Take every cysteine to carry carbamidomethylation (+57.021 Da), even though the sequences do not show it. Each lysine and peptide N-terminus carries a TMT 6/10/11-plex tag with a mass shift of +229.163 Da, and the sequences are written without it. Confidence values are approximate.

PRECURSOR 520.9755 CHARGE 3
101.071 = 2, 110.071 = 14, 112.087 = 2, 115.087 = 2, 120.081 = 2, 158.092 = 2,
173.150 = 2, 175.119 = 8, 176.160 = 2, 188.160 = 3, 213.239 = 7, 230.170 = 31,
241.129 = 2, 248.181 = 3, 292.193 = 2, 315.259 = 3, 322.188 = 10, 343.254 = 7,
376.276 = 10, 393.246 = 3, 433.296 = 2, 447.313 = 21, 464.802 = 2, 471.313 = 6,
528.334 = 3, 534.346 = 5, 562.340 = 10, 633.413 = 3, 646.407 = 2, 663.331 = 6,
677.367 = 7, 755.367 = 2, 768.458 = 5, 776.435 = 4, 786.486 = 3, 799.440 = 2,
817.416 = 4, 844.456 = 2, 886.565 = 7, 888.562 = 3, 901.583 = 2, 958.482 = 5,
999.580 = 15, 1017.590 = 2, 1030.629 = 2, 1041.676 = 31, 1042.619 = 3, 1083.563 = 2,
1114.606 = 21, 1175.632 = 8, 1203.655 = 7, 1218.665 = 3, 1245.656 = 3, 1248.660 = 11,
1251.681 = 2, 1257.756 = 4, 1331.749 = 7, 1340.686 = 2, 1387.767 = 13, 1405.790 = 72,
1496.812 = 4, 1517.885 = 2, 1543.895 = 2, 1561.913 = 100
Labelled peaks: y1 +K (376.28) | y2 +A (447.31) | y3 +D (562.34) | y4 +D (677.37) | y5 +V (776.44) | y9 (1218.67) | b1 +L (343.25) | b2 +Q (471.31) | b3 +G (528.33) | b5(2+) +TR (393.25) | b7 +VD (999.58) | b8 +D (1114.61) | b5-NH3 (768.46) | a1 (315.26) | Q immonium (101.07) | R-NH3 immonium (112.09) | intact tag (230.17)
Proposed peptide: LQGTRVDDAK
Chance of being right: 0.99
Elemental formula: C61[13C]8H119N17[15N]2O21
Theoretical neutral mass: 1559.9037 Da
Explained intensity: 29%
Backbone bonds with an ion: 8 of 9
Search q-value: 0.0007
Source protein: Succinate--CoA ligase [ADP-forming] subunit beta, mitochondrial (SUCLA2, Q9P2R7)
Protein's organism: Homo sapiens
Measured neutral mass: 1559.905 Da

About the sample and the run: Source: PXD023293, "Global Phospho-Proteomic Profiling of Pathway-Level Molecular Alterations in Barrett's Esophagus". The specimen is from Homo sapiens. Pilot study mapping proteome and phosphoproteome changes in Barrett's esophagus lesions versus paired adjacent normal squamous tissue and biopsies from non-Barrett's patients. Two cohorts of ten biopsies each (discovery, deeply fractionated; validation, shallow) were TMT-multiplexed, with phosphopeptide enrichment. The sample was digested using trypsin. Spectra were acquired on Q Exactive HF-X. Processing: isotope clusters collapsed and converted to charge 1; other peaks left as measured.